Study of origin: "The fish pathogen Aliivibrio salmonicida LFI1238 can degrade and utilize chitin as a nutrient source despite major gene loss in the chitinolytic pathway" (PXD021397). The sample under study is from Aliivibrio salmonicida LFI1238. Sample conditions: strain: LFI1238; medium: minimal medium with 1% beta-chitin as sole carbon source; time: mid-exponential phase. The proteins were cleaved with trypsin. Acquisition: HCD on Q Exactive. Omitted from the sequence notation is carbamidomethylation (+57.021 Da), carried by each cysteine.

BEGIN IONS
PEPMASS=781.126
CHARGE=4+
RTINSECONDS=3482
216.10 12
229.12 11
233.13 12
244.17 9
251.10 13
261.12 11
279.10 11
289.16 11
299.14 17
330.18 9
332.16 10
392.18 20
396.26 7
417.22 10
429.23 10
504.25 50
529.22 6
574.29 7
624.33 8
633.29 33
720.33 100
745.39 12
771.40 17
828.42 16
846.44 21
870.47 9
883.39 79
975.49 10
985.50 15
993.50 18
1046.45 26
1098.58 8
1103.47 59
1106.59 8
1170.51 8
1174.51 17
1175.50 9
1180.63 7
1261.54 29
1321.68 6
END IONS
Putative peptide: SIIDYYPGLKDYATFISAGYYSESQNR
Posterior probability: 90%
PTMs: none
Formula: C143H205N33O46
Share of listed intensity explained: 70%
Bonds covered: 11 of 26
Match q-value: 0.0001
Source protein: Extracellular protein (VSAL_II0252, B6EQM9)
Protein's organism: Aliivibrio salmonicida
Precursor neutral mass: 3120.475 Da
Order not shown by the fragments: S1-D4, Y5-I16, N26-R27
Annotated peaks: 216.10 is int. SQ, 229.12 is int. ID, 233.13 is int. YP-CO, 251.10 is int. YS, 261.12 is int. YP, 279.10 is int. DY, 289.16 is y(2), 392.18 is int. IDY, 396.26 is int. PGLK, 417.22 is y(3), 429.23 is b(4), 504.25 is y(4), 574.29 is b(5)-H2O, 633.29 is y(5), 720.33 is y(6), 883.39 is y(7), 1046.45 is y(8), 1103.47 is y(9), 1174.51 is y(10), 1261.54 is y(11)